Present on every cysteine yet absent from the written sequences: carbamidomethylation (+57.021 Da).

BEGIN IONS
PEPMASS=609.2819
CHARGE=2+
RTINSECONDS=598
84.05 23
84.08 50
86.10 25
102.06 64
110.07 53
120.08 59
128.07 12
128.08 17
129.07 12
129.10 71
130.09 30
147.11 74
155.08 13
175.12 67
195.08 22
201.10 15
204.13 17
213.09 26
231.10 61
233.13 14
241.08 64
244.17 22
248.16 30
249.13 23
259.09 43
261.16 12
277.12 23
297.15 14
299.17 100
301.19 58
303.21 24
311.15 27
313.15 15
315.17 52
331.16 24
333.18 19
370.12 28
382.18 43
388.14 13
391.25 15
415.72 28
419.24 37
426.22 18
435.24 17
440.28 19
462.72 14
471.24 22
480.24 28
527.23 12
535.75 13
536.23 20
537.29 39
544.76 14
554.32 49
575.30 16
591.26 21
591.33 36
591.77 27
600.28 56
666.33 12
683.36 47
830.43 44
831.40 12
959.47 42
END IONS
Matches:
- EEEFENHRK, 99%
Mods: none; Monoisotopic mass: 1216.5473 Da; Cleavages seen: 7 of 8; Organism: Caenorhabditis elegans; Observed mass: 1216.549 Da; Residues whose order the peaks leave open: N6-H7
Labelled peaks:
  84.05 immonium E-H2O
  84.08 immonium K-NH3
  102.06 a1
  110.07 immonium H
  120.08 immonium F
  129.10 y1-H2O
  130.09 y1-NH3
  147.11 y1
  231.10 a2
  241.08 b2-H2O
  249.13 internal EF-CO
  259.09 b2
  277.12 internal EF
  303.21 y2
  333.18 y5-H2O++
  370.12 b3-H2O
  388.14 b3
  415.72 y6++
  471.24 y7-H2O++
  480.24 y7++
  535.75 y8-H2O++
  536.23 b8++
  537.29 y4-NH3
  544.76 y8++
  554.32 y4
  600.28 p-H2O++
  666.33 y5-NH3
  683.36 y5
  830.43 y6
  959.47 y7

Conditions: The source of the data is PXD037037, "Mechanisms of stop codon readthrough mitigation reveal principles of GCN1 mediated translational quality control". The study covers Caenorhabditis elegans and Homo sapiens. The proteins were cleaved with trypsin. Measured on Q Exactive HF (HCD).